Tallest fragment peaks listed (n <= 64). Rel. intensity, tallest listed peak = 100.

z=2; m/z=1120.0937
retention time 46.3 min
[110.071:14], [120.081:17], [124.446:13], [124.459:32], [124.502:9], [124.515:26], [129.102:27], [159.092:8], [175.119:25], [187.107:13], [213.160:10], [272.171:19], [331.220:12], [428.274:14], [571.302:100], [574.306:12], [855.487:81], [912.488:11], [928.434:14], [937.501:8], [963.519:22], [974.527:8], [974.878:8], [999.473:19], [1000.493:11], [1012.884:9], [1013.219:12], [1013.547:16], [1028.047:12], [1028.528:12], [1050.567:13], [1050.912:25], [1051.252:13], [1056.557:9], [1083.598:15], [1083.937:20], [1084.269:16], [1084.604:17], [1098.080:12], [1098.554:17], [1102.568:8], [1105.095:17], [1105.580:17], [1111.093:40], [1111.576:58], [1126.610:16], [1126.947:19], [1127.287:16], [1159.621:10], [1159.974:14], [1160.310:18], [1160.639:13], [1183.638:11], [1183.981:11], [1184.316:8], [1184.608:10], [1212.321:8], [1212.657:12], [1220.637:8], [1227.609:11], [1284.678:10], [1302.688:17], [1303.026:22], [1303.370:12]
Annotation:
175.119 y1 +R
331.220 y2 +R
1084.604 y9
1284.678 y11 +AE
855.487 y15++
963.519 y17++ +TD
1028.047 y18++ +E
1111.093 prec-H2O++
1111.576 prec-NH3++
Best match: SPETDAQLIAENVAVQLERR
Chance of being right: 90%
Mods: none
Formula: C94H159N29O34
Error: +5.5 ppm
Matched intensity: 24%
Bonds covered: 7 of 19
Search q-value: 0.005

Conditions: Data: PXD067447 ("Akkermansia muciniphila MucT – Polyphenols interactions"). The sample material stems from Akkermansia muciniphila ATCC BAA-835. Conditions of this sample: strain: MucT (ATCC BAA-835); material: cells; medium: basal medium; treatment: vehicle control; time: 21 h. The digestion used trypsin. The instrument was Orbitrap Exploris 480, and the fragmentation method was HCD.